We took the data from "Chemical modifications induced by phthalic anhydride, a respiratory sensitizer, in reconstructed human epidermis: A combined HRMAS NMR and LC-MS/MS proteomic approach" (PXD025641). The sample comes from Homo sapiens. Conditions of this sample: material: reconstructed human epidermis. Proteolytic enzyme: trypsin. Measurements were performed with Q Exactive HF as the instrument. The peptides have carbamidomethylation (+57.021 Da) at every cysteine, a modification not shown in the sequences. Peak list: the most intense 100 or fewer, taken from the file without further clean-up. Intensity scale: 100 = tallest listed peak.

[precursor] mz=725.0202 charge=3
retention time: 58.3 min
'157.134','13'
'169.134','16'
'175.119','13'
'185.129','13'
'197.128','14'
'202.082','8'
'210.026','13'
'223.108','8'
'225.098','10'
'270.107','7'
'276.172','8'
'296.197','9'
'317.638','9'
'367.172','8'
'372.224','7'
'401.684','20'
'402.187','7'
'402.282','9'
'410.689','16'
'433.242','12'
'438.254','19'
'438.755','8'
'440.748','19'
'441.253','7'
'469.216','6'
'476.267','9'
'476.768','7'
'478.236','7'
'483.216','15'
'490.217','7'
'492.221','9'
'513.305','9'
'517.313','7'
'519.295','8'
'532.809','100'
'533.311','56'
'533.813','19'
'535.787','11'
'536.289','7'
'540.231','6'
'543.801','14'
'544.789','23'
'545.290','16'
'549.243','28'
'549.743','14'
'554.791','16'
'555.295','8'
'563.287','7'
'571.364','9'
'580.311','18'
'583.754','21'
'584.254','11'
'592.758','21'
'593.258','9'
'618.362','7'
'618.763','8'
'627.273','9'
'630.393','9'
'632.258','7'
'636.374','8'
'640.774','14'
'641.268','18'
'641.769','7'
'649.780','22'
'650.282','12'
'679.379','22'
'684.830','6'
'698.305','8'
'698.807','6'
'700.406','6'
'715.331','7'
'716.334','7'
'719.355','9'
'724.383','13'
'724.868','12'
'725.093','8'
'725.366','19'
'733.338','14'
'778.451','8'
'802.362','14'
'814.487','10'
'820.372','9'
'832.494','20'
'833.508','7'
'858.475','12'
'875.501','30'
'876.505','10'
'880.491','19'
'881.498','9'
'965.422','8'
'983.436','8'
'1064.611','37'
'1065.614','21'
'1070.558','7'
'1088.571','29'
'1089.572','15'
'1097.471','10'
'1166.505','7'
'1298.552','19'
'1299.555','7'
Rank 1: HSQHGSVSYNSNPVVFKER(+0.98) (confidence 0.90)
Molecular formula: C94H141N29O31
Calculated mass: 2172.0348 Da
Mass error: +1.8 ppm
Bonds covered: 13 of 18
Measured neutral mass: 2172.039 Da
Order taken from the database: H1-S2, Q3-H4, G5-S6, K17-R19
Ions assigned: [(169.134, "int PV-CO"), (197.128, "int PV"), (202.082, "int NS"), (225.098, "b2+"), (276.172, "int FK"), (296.197, "int PVV"), (317.638, "b6++"), (367.172, "b7++"), (401.684, "b8-H2O++"), (402.187, "b8-H2O++ iso1"), (410.689, "b8++"), (433.242, "y3+"), (438.254, "y7++"), (438.755, "y7++ iso1"), (483.216, "b9-H2O++"), (490.217, "b4+"), (492.221, "b9++"), (549.243, "b10++"), (549.743, "b10++ iso1"), (563.287, "y4-NH3+"), (571.364, "int PVVFK"), (580.311, "y4+"), (583.754, "b11-H2O++"), (584.254, "b11-H2O++ iso1"), (592.758, "b11++"), (593.258, "b11++ iso1"), (640.774, "b12-H2O++"), (641.268, "b12-NH3++"), (641.769, "b12-NH3++ iso1"), (649.780, "b12++"), (650.282, "b12++ iso1"), (679.379, "y5+"), (698.305, "b13++"), (698.807, "b13++ iso1"), (700.406, "int PVVFKE"), (715.331, "b7-H2O+"), (716.334, "b7-H2O+ iso1"), (733.338, "b7+"), (778.451, "y6+"), (802.362, "b8-H2O+"), (820.372, "b8+"), (858.475, "y7-NH3+"), (875.501, "y7+"), (876.505, "y7+ iso1"), (965.422, "b9-H2O+"), (983.436, "b9+"), (1097.471, "b10+"), (1166.505, "b11-H2O+"), (1298.552, "b12+"), (1299.555, "b12+ iso1")]